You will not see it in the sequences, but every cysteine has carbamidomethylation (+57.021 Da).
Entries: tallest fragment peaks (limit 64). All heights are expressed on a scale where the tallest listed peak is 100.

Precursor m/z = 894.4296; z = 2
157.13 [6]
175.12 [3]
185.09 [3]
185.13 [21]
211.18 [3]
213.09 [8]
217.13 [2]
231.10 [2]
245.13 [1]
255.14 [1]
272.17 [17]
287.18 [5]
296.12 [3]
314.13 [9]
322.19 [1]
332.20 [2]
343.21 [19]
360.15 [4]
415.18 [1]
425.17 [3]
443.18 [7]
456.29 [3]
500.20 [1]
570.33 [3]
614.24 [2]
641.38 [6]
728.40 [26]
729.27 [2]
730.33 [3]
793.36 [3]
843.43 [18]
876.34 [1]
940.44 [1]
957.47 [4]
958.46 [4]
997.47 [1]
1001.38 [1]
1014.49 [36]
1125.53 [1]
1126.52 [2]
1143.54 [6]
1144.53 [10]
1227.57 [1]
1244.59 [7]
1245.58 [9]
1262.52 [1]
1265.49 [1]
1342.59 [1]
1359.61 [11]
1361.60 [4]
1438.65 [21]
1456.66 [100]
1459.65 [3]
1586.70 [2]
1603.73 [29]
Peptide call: IAFPDTEGNDSANIAPR
How sure: high
Modified residues: none
Formula: C76H118N22O28
Matched intensity: 88%
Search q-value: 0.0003
Organism: Candidatus Nitrosocaldus
Measured neutral mass: 1786.845 Da
Peaks accounted for: {"a(2)": 157.13, "y(1)": 175.12, "int PD-CO": 185.09, "b(2)": 185.13, "int PD": 213.09, "int FP-CO": 217.13, "int TE": 231.10, "int FP": 245.13, "y(2)-NH3": 255.14, "y(2)": 272.17, "int PDT-H2O": 296.12, "int PDT": 314.13, "b(3)": 332.20, "y(3)": 343.21, "int FPD": 360.15, "int PDTE": 443.18, "y(4)": 456.29, "int PDTEG": 500.20, "y(5)": 570.33, "int PDTEGN": 614.24, "y(6)": 641.38, "y(7)": 728.40, "y(15)-H2O²⁺": 793.36, "y(8)": 843.43, "y(9)-NH3": 940.44, "y(9)": 957.47, "y(10)-NH3": 997.47, "y(10)": 1014.49, "y(11)-H2O": 1125.53, "y(11)-NH3": 1126.52, "y(11)": 1143.54, "y(12)-NH3": 1227.57, "y(12)": 1244.59, "y(13)-NH3": 1342.59, "y(13)": 1359.61, "y(14)-H2O": 1438.65, "y(14)": 1456.66, "y(15)-NH3": 1586.70, "y(15)": 1603.73}

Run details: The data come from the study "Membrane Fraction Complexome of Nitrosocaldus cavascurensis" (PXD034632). Sample from Candidatus Nitrosocaldus cavascurensis. Recorded for this sample: material: cell membrane fraction; medium: freshwater medium with 1 mM ammonium chloride and 1 mM pyruvate; setting: bioreactor batch culture at 68 °C, pH 7.0; extract: n-dodecyl-beta-D-maltoside solubilized membrane proteins, blue-native PAGE gel bands. Digestion: trypsin. Mass spectrometer used: Q Exactive HF. The peak lists were processed by MaxQuant, which moves fragments of known charge to their 1+ m/z.